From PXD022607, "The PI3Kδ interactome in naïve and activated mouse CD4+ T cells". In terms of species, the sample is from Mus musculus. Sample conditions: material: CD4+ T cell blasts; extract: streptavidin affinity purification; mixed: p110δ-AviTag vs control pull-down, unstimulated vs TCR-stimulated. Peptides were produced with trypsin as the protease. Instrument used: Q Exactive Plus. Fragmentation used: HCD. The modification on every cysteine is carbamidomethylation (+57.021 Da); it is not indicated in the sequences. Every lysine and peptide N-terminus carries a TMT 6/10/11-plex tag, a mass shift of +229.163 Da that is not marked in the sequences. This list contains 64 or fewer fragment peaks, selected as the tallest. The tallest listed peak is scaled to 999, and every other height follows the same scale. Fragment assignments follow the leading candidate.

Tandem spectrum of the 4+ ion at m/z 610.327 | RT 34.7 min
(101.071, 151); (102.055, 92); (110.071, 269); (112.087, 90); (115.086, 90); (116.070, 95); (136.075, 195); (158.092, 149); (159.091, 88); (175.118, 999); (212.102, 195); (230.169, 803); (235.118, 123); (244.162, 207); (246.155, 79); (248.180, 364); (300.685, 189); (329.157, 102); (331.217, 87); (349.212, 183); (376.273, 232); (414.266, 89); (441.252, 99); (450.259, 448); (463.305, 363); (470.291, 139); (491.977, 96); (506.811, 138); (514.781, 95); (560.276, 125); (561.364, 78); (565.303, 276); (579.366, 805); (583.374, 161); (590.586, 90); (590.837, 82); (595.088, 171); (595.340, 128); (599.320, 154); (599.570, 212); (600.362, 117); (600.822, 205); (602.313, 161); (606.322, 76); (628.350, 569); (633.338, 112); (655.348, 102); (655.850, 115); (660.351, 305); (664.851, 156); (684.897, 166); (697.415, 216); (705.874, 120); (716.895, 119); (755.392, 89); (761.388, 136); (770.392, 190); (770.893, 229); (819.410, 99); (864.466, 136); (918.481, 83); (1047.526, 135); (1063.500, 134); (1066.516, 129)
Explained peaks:
ion	m/z
y1	175.118
y7(2+)	441.252
y11(2+)	655.348
y12(2+)	705.874
y13(2+)	770.392
b1	331.217
b2(2+)	244.162
b6(2+)	450.259
b7(2+)	514.781
b8(2+)	565.303
b9(2+)	600.822
b10(2+)	664.851
b18(3+)	755.392
y1-NH3	158.092
y7-NH3	864.466
y13-H2O(2+)	761.388
b2-NH3	470.291
b3-NH3	583.374
b10-H2O(2+)	655.850
b12-NH3(2+)	770.893
b13-NH3(2+)	819.410
Imm-Q	101.071
Imm-E	102.055
Imm-R-NH3	112.087
tag ion	230.169
Potential peptides:
* TRIPSDETAQQTPRPNLER (high, 99%)
Modified residues: only the fixed ones; Theoretical neutral mass: 2437.2876 Da; Share of listed intensity explained: 43%; Backbone bonds with an ion: 9 of 18; From protein: Structure-specific endonuclease subunit SLX4 (Slx4, Q6P1D7); Residues: 1082-1100; Order taken from the database: I3-D6, Q11-T12, P13-E18